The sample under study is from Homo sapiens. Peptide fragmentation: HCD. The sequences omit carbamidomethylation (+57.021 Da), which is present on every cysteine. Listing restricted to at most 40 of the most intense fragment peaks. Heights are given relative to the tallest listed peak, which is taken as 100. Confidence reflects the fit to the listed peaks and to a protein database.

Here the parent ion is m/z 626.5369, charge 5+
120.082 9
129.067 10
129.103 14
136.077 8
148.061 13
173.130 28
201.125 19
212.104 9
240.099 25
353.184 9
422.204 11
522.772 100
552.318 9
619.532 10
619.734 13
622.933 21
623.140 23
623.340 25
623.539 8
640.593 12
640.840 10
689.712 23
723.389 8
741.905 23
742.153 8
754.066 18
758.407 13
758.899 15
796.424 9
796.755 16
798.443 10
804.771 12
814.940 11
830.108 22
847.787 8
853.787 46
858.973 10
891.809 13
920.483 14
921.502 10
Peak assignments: 148.061 [y1], 173.130 [int(IS-CO)], 201.125 [int(IS)], 240.099 [b2-NH3], 353.184 [b3-NH3], 522.772 [y9++], 552.318 [b5-H2O], 622.933 [p-H2O^5], 623.140 [p-NH3^5], 623.340 [p-NH3^5 13C], 623.539 [p-NH3^5 13C2], 741.905 [b13-H2O++], 796.424 [y20+++], 796.755 [y20+++ 13C], 798.443 [b14-H2O++], 814.940 [y14++], 830.108 [y21+++], 853.787 [y22+++], 920.483 [y24+++]
Potential peptides:
  QQISLATQMVRMILKIDDIRKPGESEE: probable, 90%
Precursor error: +3.6 ppm
From protein: T-complex protein 1 subunit epsilon (CCT5, P48643)
Protein positions: 515-541